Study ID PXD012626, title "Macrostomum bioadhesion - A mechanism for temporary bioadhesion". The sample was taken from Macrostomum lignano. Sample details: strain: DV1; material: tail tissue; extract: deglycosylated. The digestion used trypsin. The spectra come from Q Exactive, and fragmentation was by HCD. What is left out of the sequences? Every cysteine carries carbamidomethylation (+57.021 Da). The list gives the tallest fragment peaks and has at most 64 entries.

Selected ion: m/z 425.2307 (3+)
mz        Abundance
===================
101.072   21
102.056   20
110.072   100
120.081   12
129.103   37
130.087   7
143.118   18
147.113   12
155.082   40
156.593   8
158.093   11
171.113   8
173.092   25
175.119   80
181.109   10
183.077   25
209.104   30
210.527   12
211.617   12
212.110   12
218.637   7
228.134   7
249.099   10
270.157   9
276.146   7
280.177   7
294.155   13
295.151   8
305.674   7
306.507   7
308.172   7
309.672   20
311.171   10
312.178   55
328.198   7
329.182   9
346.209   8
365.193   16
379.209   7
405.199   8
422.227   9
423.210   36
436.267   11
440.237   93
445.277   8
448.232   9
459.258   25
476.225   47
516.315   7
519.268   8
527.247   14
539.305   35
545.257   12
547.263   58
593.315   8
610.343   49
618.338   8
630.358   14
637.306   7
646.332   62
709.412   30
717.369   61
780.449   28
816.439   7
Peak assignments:
imm Q	101.072
a1	102.056
imm H	110.072
int(AV-CO)	143.118
y2^2	156.593
y1-NH3	158.093
int(AV)	171.113
a2	173.092
y1	175.119
int(HA-CO)	181.109
b2-H2O	183.077
int(HA)	209.104
y3-NH3^2	212.110
int(VQ)	228.134
y4^2	270.157
int(GVH)	294.155
y2-NH3	295.151
y5^2	305.674
int(VHA)	308.172
y2	312.178
int(VQH)	365.193
int(HAVA)	379.209
y3-H2O	422.227
y3-NH3	423.210
y3	440.237
y8^2	459.258
b5-H2O	476.225
y4	539.305
b6-H2O	547.263
y5-NH3	593.315
y5	610.343
b7-H2O	646.332
y6	709.412
b8-H2O	717.369
y7	780.449
b9-H2O	816.439
Candidate peptides:
1. EAGVHAVAVQHR	99%
Formula: C54H88N20O16
Theoretical neutral mass: 1272.6687 Da
Error: +1.2 ppm
Share of listed intensity explained: 76%
Bond coverage: 8 of 11
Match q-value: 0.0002
Neutral mass: 1272.670 Da